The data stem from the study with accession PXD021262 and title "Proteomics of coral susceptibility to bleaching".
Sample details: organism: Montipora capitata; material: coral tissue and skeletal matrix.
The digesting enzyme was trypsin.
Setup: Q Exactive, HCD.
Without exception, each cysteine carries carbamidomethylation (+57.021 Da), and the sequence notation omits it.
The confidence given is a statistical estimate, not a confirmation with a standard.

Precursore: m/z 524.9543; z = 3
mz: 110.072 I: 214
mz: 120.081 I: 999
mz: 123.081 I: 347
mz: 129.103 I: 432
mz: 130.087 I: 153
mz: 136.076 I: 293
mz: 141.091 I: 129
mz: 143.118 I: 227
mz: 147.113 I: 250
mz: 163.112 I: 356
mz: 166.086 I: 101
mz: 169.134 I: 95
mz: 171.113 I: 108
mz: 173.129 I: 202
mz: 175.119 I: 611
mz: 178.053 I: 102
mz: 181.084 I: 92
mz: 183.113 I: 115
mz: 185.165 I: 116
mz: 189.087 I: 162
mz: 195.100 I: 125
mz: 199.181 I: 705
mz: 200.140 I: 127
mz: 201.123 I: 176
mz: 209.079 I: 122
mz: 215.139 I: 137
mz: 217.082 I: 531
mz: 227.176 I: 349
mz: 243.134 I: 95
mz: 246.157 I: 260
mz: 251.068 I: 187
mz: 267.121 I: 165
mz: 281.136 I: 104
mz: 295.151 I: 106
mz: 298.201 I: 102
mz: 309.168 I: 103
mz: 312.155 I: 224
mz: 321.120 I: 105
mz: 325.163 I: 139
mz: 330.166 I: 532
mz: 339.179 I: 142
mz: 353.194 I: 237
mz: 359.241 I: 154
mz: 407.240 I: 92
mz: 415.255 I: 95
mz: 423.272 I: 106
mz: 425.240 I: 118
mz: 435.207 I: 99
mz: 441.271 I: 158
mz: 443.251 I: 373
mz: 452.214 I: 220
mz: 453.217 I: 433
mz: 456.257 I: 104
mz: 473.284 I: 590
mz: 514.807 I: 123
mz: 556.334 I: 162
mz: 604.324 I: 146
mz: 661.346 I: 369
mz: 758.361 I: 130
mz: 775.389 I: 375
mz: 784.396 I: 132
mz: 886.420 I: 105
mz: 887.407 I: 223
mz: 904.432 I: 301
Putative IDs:
* IISELIENGMNIAR | 0.99
PTMs: none | Precursor error: +4.4 ppm | Backbone bonds with an ion: 11 of 13 | Neutral mass: 1571.841 Da | Order taken from the database: S3-E4
Fragment assignments: y1 at 175.12, y2 at 246.16, y3 at 359.24, y4 at 473.28, y5 at 604.32, y6 at 661.35, y7 at 775.39, y8 at 904.43, b2 at 227.18, b4 at 443.25, b5 at 556.33, y4-NH3 at 456.26, y7-NH3 at 758.36, y8-H2O at 886.42, y8-NH3 at 887.41, b4-H2O at 425.24, a2 at 199.18, a4 at 415.26, int ISE-H2O at 312.16, int ISE at 330.17